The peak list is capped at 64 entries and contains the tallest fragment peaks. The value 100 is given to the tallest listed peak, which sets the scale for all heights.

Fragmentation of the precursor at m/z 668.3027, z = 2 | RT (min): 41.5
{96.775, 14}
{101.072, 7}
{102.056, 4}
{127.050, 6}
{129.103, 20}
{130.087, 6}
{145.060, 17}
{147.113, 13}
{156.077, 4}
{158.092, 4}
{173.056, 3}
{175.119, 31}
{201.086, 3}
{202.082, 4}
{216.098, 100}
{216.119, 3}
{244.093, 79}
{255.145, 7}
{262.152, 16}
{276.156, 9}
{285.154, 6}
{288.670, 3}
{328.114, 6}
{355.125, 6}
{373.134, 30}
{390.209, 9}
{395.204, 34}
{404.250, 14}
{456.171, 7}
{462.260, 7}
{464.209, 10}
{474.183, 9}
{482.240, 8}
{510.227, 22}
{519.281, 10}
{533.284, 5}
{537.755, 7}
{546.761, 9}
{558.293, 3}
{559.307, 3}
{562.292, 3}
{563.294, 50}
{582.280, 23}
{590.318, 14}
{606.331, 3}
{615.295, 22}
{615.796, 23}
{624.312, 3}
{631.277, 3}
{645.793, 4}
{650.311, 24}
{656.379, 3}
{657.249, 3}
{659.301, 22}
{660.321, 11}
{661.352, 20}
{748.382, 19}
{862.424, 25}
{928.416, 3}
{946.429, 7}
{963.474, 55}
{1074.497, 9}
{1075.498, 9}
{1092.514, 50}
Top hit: [Carbamidomethyl]-DAETNASADKEK (low, 60%) or D[Carbamidomethyl]AETNASADKEK (very low, 25%)
These differ only in where the modification sits.
Precursor neutral mass: 1334.591 Da
Fragment ions (first sequence): 216.098 a2, 244.093 b2, 963.474 y9, 1092.514 y10, 373.134 b3, 862.424 y8, 582.280 y11++, 659.301 precursor-H2O++, 129.103 y1-H2O, 748.382 y7, 145.060 a1, 404.250 y3, 590.318 y5, 147.113 y1, 660.321 y6-NH3, 519.281 y4, 276.156 y2, 546.761 y10++, 1075.498 y10-NH3, 474.183 b4, 1074.497 y10-H2O, 482.240 y9++, 456.171 b4-H2O, 537.755 y10-H2O++, 130.087 y1-NH3, 355.125 b3-H2O, 102.056 immonium E, 173.056 b1, 201.086 AE internal

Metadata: Experimental condition: organism: Synechococcus; treatment: cyanophage infection. enzyme=trypsin. Data were collected with HCD fragmentation on Q Exactive.